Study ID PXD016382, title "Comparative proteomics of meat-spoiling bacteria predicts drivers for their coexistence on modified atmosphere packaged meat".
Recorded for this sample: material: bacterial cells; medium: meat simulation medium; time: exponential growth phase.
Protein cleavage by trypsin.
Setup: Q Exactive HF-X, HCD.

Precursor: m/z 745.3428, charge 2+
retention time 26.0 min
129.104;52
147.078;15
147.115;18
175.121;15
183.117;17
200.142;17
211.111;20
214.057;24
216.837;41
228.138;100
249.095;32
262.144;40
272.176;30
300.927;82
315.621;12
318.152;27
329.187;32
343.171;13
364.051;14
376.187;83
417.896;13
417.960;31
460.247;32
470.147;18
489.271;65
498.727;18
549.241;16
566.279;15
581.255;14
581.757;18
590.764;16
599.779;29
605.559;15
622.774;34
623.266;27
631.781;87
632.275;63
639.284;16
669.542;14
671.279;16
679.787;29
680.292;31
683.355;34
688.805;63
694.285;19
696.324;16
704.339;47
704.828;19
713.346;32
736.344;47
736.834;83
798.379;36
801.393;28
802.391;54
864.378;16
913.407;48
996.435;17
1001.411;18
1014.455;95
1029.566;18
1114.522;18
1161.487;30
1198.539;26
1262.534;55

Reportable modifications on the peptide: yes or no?
Yes. To be listed: oxidation on M4.

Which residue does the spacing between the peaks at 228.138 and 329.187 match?
Here the gap is 101.049, a match for threonine (T) with its residue mass of 101.048.

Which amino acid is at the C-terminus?
Lysine, K.

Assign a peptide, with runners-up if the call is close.
INTM[Oxidation]TDDGHLNDK 0.99

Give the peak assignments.
129.10 [y_1-H2O+], 147.12 [y_1+], 200.14 [a_2+], 211.11 [b_2-NH3+], 228.14 [b_2+], 249.10 [TM[Oxidation] internal], 262.14 [y_2+], 329.19 [b_3+], 376.19 [y_3+], 489.27 [y_4+], 498.73 [y_9-H2O++], 549.24 [b_10-NH3++], 581.26 [y_10++], 581.76 [y_10++ isotope], 599.78 [y_11-CH4SO++], 622.77 [y_11-H2O++], 623.27 [y_11-NH3++], 631.78 [y_11++], 679.79 [y_12-H2O++], 680.29 [y_12-NH3++], 683.36 [y_6+], 688.81 [y_12++], 713.35 [parent-CH4SO++], 736.34 [parent-H2O++], 736.83 [parent-NH3++], 798.38 [y_7+], 913.41 [y_8+], 996.44 [y_9-H2O+], 1001.41 [b_9+], 1014.46 [y_9+], 1161.49 [y_10+], 1262.53 [y_11+]

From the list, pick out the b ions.
b2, b3 and b9.

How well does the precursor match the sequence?
Referenced to the computed m/z of 745.3330, the error is +13.1 ppm.

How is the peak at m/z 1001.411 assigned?
m/z 1001.411 represents b_9+, namely the first 9 residues (INTMTDDGH), charge 1+.

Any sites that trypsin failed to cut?
No missed cleavages.